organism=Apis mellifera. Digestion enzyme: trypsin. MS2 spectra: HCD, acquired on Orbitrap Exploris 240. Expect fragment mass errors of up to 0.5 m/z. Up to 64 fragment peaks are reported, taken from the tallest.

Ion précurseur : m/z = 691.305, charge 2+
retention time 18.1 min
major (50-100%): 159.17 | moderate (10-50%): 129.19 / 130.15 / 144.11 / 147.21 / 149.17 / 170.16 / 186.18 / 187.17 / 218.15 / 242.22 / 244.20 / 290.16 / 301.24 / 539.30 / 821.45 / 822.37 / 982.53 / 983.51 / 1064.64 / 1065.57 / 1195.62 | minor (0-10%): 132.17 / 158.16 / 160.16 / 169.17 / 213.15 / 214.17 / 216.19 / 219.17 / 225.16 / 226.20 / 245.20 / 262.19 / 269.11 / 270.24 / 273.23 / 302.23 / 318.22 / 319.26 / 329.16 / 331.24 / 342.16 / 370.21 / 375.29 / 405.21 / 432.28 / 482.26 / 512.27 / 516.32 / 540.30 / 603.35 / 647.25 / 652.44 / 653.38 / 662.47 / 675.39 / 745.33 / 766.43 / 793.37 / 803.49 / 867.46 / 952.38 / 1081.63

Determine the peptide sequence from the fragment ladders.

Neutral mass 1380.595 Da (precursor m/z 691.305, 2+).

Reading the y ions from the C-terminus, with water plus a proton (19.018) as the start:
y1 147.21: +128.19 = K/Q
y2 244.20: +96.99 = P
y3 375.29: +131.09 = M
y4 512.27: +136.98 = H
y5 675.39: +163.12 = Y
y6 803.49: +128.10 = K/Q
y? 1064.64: +261.15 = maybe F + N, or M(+15.99) + N; order not shown
y? 1195.62: +130.98 = M
End of the y ladder to MH+: 185.98 = W

For the b series, read from the N-terminus and start from a proton (1.007):
b2 318.22: +317.21 = maybe M + W; order not shown
b3 405.21: +86.99 = S

Given the precursor mass, the b ion at 405.21 and the y ion at 803.49 break bonds that are 173.91 apart: maybe A + C, or S + S; order not shown

Combined: WMS[gap 173.91](K/Q)YHMP(K/Q). These steps give only the mass of each gap.

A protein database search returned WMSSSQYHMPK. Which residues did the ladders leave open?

- SS: calculated 174.064, observed 173.91
Its calculated mass is 1380.595 Da, and the precursor gives 1380.595.

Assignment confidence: very strong
Fragment assignments:
244.20  y2
290.16  a2
1064.64  y9
130.15  y1-17
147.21  y1
1195.62  y10
129.19  y1-18
1065.57  y9 13C
375.29  y3
226.20  y2-18
318.22  b2
512.27  y4
803.49  y6
675.39  y5
405.21  b3